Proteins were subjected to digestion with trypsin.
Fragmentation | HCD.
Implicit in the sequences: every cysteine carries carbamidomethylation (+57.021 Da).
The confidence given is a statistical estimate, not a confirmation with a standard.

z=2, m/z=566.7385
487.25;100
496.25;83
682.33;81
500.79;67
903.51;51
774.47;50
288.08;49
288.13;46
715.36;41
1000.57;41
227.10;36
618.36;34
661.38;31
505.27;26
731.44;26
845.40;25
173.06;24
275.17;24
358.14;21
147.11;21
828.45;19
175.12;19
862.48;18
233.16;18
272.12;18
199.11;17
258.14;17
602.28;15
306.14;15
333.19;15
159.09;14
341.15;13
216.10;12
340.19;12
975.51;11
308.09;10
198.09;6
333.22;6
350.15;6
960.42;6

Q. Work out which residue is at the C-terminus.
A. That is arginine (R).

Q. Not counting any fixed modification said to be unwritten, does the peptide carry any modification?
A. No reportable modification.

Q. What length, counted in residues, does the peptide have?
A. 9 residues in total.

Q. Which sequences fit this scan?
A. {"DGDYWYSAR": "99%"}

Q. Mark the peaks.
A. y1 = 175.12; y3 = 333.19; y4 = 496.25; y5 = 682.33; y6 = 845.40; y7 = 960.42; b2 = 173.06; b3 = 288.08; imm W = 159.09
Apparently also in the isolation window: GTFIIDPDQK (2+, m/z 567.30): y1 = 147.11; y2 = 275.17; b3 = 306.14; y4 = 487.25; y5 = 602.28; y6 = 715.36; y7 = 828.45; y8 = 975.51